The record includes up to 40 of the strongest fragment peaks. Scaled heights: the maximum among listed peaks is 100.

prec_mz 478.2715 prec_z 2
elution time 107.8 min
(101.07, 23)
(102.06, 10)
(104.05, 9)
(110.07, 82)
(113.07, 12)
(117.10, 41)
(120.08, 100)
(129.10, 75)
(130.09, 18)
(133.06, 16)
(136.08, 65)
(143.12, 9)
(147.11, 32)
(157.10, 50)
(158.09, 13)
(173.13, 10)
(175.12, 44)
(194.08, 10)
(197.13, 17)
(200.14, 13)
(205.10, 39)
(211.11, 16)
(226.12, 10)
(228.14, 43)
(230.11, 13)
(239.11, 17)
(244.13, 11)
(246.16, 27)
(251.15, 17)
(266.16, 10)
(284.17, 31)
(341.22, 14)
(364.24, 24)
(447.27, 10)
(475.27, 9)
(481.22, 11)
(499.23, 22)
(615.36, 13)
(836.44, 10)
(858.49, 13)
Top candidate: TMNILVHK
Probability correct: 90%
Other candidates: -
Formula: C42H74N12O11S | Theoretical neutral mass: 954.5321 Da | Precursor mass error: -3.8 ppm | Explained intensity: 31% | Bond coverage: 2 of 7 | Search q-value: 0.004 | Measured neutral mass: 954.528 Da
What each peak is:
m/z 147.11: y1
m/z 284.17: y2
m/z 129.10: y1-H2O
m/z 130.09: y1-NH3
m/z 266.16: y2-H2O
m/z 205.10: a2
m/z 341.22: int NIL
m/z 104.05: imm M
m/z 110.07: imm H

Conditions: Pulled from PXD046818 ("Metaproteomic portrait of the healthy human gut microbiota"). Protein cleavage by trypsin. Instrument: orbitrap, HCD.